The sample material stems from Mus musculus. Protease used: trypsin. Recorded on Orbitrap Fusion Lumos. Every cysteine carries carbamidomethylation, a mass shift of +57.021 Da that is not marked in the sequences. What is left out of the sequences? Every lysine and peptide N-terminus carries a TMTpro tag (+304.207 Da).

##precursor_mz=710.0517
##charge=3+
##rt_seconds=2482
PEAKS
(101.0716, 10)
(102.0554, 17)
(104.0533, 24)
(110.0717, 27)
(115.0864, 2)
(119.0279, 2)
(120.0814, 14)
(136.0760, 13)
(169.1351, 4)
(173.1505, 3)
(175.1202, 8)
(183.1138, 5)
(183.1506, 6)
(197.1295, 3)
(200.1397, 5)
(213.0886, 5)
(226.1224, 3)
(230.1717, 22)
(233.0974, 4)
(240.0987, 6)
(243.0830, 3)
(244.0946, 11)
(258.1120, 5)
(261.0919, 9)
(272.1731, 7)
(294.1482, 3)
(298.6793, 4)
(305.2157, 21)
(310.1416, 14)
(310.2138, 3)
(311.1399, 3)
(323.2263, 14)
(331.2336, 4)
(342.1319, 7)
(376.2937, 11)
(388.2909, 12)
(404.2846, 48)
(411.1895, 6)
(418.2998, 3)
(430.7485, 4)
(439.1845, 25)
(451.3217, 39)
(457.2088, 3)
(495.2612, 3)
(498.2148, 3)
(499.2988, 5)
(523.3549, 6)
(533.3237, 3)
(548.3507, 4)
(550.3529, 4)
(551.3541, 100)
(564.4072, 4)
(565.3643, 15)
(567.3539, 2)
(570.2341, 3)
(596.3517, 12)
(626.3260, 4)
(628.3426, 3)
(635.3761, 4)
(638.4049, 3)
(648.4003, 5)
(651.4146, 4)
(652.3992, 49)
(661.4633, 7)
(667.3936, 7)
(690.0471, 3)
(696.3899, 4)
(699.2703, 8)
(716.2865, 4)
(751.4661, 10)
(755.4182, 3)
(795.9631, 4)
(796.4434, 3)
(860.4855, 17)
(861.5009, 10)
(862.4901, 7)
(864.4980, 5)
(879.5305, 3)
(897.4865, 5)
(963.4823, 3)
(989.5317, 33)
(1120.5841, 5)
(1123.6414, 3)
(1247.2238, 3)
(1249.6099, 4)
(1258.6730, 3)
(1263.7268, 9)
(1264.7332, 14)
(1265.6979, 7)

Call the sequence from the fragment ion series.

Precursor neutral mass is 2127.133 Da (m/z 710.0517, charge state 3+).

y series from the C-terminal end, starting value H2O + H+ (19.018):
y1 451.3217: +432.3039 = K(+304.21)
y2 565.3643: +114.0426 = N
y3 652.3992: +87.0349 = S
y4 751.4661: +99.0669 = V
y5 879.5305: +128.0644 = Q
What remains between the final y ion and the whole peptide (MH+)? 1248.61 = a stretch that the mass alone does not identify

Starting from a proton (1.007), the b series reads from the N-terminus:
b1 404.2846: +403.2773 = V with the terminal +304.21
b2 551.3541: +147.0695 = F
b3 648.4003: +97.0462 = P
b5 860.4855: +212.0852 = maybe D + P; order not shown
b6 989.5317: +129.0462 = E
b7 1120.5841: +131.0524 = M
b8 1249.6099: +129.0258 = E

Together the steps give VFP[gap 212.0852]EMEQVSNK, with each open stretch written as its mass.

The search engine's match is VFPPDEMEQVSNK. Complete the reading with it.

PD accounts for the 212.0852 gap (calc. 212.080).
Total: 2127.117 Da calculated, 2127.133 Da from the precursor.

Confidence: 99%
Fragment annotation: y1 +K 451.3217; y2 +N 565.3643; y3 +S 652.3992; y4 +V 751.4661; y5 +Q 879.5305; b1 +V 404.2846; b2 +F 551.3541; b3 +P 648.4003; b5 +PD 860.4855; b6 +E 989.5317; b7 +M 1120.5841; b8 +E 1249.6099; y3-17 635.3761; y5-17 862.4901; a1 376.2937; a2 523.3549; internal PD 213.0886; internal EM-28 233.0974; internal EQ-18 240.0987; internal EM-18 243.0830; internal EQ 258.1120; internal EM 261.0919; internal PPD 310.1416; internal PDE 342.1319; internal PPDE 439.1845; internal FPPD 457.2088; internal PPDEME 699.2703; imm. Q 101.0716; imm. E 102.0554; imm. M 104.0533; imm. F 120.0814; tag ion 305.2157
Likely also present: DQLQTFSEEHPVLLTEAPLNPR, 4+, precursor 710.38. Ions: y1 175.1202; y2 272.1731; y4 499.2988; y5 596.3517; y6 667.3936; y8 897.4865